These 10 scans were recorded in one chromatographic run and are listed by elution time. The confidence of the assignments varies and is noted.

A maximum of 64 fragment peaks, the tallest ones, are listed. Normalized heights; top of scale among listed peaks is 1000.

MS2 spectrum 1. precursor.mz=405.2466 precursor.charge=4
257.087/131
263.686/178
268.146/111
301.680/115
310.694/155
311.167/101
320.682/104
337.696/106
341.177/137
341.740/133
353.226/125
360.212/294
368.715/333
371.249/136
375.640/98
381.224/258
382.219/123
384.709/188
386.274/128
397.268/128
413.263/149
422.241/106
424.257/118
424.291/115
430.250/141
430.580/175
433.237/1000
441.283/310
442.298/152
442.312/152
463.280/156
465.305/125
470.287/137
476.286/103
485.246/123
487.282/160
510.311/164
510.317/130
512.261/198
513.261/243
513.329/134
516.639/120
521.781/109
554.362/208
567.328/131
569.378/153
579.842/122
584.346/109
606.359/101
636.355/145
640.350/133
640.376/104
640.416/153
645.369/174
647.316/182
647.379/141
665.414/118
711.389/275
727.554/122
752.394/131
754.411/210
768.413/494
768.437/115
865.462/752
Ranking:
1) AKIQAKIPGAKRHAE	firm, 99%
Ion assignments: y8 2+ at 433.237 | y8 at 865.462 | y7 at 768.413 | b4 at 441.283 | y6 at 711.389 | y4 at 512.261 | y7 2+ at 384.709 | b6 at 640.416 | internal GAKR at 413.263 | internal PGAKRH at 647.379 | y5 at 640.350 | internal PGAKR at 510.317 | b4-NH3 at 424.257 | y5 2+ at 320.682

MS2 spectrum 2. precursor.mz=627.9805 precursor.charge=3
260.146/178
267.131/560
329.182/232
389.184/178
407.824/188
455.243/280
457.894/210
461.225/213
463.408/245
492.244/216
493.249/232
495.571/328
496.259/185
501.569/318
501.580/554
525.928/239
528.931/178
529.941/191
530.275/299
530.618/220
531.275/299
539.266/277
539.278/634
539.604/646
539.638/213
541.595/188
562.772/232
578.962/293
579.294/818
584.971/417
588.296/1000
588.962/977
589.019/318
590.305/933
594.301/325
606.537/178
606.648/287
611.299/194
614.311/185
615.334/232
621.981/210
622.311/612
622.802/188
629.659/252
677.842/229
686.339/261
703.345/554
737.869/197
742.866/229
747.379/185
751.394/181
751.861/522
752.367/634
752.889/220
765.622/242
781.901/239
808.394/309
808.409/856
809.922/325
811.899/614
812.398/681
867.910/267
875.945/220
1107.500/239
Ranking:
1) MKEAKDARYTNGHLFT	good, 90%
Ion assignments: y10 2+ at 590.305 | b14 2+ at 808.409 | y14 2+ isotope at 812.398 | b13 2+ isotope at 752.367 | y14 2+ at 811.899 | precursor-NH3 3+ at 622.311 | y2 at 267.131 | b6 at 703.345 | b13 2+ at 751.861 | internal GHLF at 455.243 | internal KEA at 329.182 | b13-H2O 2+ at 742.866 | y15 2+ at 875.945 | precursor-H2O 3+ at 621.981 | y13 2+ at 747.379 | b2 at 260.146 | b3 at 389.184

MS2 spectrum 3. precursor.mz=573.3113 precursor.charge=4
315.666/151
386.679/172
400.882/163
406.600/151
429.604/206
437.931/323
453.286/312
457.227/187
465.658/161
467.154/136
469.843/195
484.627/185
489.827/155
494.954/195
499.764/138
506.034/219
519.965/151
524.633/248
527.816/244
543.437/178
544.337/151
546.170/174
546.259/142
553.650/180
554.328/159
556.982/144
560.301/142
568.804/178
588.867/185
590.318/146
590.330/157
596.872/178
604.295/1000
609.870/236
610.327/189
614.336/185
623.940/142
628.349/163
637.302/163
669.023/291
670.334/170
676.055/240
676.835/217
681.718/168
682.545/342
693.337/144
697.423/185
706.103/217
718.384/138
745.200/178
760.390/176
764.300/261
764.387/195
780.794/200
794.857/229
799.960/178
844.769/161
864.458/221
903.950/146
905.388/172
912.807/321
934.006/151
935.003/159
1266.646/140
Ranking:
1) TM(ox)LLRIKKSIQGDGEGDGDLK	tentative, 60%
Ion assignments: y6 at 604.295 | b5-NH3 at 614.336 | precursor-H2O 4+ at 568.804 | y8-H2O 2+ at 386.679 | y9 at 905.388 | b14 3+ at 519.965 | b9 2+ at 544.337

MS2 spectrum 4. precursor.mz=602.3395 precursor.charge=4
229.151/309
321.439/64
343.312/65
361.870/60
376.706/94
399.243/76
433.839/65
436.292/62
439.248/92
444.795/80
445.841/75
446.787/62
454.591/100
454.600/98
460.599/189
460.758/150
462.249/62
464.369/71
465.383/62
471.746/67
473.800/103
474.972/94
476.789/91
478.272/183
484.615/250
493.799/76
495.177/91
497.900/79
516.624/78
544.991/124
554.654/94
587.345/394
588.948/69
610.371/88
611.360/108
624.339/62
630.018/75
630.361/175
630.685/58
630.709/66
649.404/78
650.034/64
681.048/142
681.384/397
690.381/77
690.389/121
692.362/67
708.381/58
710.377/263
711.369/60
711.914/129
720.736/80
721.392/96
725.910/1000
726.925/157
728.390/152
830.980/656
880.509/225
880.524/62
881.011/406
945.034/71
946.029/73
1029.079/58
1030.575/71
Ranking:
1) RPVKEPRSLSAASAPLVETSTPL	good, 90%
Ion assignments: b14 2+ at 725.910 | b16 2+ at 830.980 | b17 2+ isotope at 881.011 | b13-H2O 2+ at 681.384 | b17 3+ at 587.345 | y2 at 229.151 | b17 2+ at 880.509 | b13 3+ at 460.599 | b18 3+ at 630.361 | y7-H2O at 728.390 | b13 2+ at 690.389 | b11 2+ at 611.360 | b5 at 610.371 | b15 3+ at 516.624 | b18 2+ at 945.034 | b20-NH3 2+ at 1030.575

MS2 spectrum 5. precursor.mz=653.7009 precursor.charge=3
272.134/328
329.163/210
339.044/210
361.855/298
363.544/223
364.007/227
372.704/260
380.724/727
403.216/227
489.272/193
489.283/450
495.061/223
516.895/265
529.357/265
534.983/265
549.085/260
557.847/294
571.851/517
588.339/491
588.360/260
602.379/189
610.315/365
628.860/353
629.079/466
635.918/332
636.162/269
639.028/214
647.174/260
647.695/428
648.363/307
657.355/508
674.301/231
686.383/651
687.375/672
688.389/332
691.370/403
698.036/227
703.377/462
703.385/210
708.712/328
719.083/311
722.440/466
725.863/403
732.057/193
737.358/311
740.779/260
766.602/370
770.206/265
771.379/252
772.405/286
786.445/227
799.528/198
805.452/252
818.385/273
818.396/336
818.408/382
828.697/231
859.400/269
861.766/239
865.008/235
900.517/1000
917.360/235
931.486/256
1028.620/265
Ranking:
1) TETVRSILKIDDVVNTR	good, 90%
Ion assignments: b8 at 900.517 | b12 2+ at 686.383 | y5 at 588.339 | y6 at 703.377 | y4 at 489.283 | precursor-H2O 3+ at 647.695 | b11 2+ at 628.860 | y7 at 818.396 | b9 at 1028.620 | y8 at 931.486 | y15 2+ at 865.008 | b6-NH3 2+ at 329.163

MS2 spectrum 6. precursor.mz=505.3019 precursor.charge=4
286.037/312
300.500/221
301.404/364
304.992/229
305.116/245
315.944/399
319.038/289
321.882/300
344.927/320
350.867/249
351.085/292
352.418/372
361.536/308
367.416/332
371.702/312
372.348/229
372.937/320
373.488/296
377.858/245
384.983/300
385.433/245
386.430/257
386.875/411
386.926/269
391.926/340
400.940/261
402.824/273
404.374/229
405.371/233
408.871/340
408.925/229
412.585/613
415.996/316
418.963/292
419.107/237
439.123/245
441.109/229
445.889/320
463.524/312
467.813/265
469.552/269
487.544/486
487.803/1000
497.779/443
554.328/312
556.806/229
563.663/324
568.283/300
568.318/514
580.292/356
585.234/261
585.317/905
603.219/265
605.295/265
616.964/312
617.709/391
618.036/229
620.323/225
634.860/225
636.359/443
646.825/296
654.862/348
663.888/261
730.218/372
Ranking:
1) APIGLKAVVGEKIMHDVIK	tentative, 60%
Ion assignments: y10 2+ at 585.317 | y18 4+ at 487.544 | y6 2+ at 371.702 | y9 2+ at 556.806 | y11 2+ at 634.860

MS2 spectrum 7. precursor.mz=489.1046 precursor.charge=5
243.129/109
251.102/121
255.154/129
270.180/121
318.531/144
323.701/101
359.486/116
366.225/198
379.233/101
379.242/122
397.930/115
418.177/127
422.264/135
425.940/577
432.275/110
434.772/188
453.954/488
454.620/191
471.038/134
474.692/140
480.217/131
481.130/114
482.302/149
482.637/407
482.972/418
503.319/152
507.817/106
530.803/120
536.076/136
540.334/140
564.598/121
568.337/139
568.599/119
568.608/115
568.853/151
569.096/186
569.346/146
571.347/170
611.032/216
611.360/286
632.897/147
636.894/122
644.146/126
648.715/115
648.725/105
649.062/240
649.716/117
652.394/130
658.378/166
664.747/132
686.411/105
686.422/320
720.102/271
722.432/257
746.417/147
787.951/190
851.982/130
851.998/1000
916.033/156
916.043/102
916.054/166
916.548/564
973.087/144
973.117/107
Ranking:
1) GLLTILKKMKQKERELRLLM	good, 90%
Ion assignments: y13 2+ at 851.998 | y16 3+ at 686.422 | y17 3+ at 720.102 | y11 2+ at 722.432 | y15 3+ isotope at 649.062 | y14 3+ at 611.032 | y12 2+ at 787.951 | y10 2+ at 658.378 | y13 3+ at 568.337 | y15 3+ at 648.725 | y14 2+ at 916.043

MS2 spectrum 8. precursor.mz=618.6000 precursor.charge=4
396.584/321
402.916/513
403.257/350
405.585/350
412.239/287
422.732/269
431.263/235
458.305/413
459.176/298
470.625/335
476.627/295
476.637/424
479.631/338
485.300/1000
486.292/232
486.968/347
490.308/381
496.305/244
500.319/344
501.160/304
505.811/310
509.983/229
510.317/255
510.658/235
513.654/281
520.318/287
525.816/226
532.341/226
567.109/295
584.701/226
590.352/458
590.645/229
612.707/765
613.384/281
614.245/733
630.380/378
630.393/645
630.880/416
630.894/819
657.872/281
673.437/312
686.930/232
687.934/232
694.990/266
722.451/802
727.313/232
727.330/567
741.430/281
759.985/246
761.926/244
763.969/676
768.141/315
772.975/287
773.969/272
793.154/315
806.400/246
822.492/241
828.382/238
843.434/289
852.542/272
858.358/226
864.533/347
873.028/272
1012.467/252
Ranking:
1) GGGRPKGRLVAPLLATVTILDDDH	good, 90%
Ion assignments: b13 2+ isotope at 630.894 | b15 2+ at 722.451 | y5 at 614.245 | b16-H2O 2+ at 763.969 | b13 2+ at 630.393 | y6 at 727.330 | b18-NH3 2+ at 864.533 | y4 at 501.160 | internal LDDD at 459.176 | b16 2+ at 772.975 | b18 2+ at 873.028 | b17 2+ at 822.492 | y7 at 828.382 | b9-H2O 2+ at 431.263 | b14 2+ at 686.930

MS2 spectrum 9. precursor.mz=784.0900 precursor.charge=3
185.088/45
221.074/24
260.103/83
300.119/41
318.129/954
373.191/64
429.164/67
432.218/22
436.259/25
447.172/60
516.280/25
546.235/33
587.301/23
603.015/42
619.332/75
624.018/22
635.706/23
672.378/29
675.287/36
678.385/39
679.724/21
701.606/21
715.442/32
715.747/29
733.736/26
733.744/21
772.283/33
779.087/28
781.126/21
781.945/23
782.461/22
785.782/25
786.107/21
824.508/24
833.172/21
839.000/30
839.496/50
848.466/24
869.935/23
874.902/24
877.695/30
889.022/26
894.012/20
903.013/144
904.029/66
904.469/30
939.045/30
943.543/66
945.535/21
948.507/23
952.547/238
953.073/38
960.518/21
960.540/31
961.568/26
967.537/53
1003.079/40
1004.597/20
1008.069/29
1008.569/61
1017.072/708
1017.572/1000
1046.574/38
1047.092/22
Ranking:
1) MQIFVKTLTGKTITLEVEPSD	firm, 99%
Ion assignments: b18 2+ isotope at 1017.572 | y3 at 318.129 | b18 2+ at 1017.072 | b17 2+ at 952.547 | b16 2+ at 903.013 | b2 at 260.103 | b5 at 619.332 | y4-H2O at 429.164 | b8-H2O at 943.543 | b3 at 373.191 | b18-NH3 2+ at 1008.569 | y4 at 447.172 | y3-H2O at 300.119 | y6 at 675.287 | y5 at 546.235 | b18-H2O 2+ at 1008.069 | b8 at 961.568 | y2 at 221.074 | b7 at 848.466 | b14 2+ at 781.945 | b16-H2O 2+ at 894.012

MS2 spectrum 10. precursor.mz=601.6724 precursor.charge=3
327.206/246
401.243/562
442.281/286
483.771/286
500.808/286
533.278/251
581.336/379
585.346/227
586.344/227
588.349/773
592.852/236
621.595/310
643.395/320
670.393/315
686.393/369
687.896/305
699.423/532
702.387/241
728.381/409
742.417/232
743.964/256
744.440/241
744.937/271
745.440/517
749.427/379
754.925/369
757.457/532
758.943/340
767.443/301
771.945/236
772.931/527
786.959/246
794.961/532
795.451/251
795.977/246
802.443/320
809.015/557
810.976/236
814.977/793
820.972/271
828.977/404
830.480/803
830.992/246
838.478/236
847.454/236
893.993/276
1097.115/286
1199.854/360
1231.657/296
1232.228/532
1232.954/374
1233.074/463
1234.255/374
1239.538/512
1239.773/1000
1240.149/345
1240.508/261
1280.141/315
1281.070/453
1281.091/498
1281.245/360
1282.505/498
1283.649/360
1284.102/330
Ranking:
1) (ac)-TATLRPYLSAVRATLQ	firm, 99%
Ion assignments: y15 2+ at 830.480 | y5 at 588.349 | y14 2+ at 794.961 | b15 2+ at 828.977 | b12 2+ at 686.393 | y6-NH3 at 670.393 | y12 2+ at 687.896 | y13 2+ isotope at 744.937 | y13 2+ at 744.440

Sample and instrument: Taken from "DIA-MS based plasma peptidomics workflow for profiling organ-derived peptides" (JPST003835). Sample species: Mus musculus. Endogenous peptide extraction from mouse plasma (6 µL equivalent) and organs (400 µg equivalent); timsTOF HT LC-MS with DDA and DIA acquisition; some liver DDA runs compare precursor charge ranges 1-5 and 2-5. Sample details: material: hippocampus; extract: endogenous peptide extract. No protease digestion was performed before the peptides were measured. Instrument = timsTOF HT.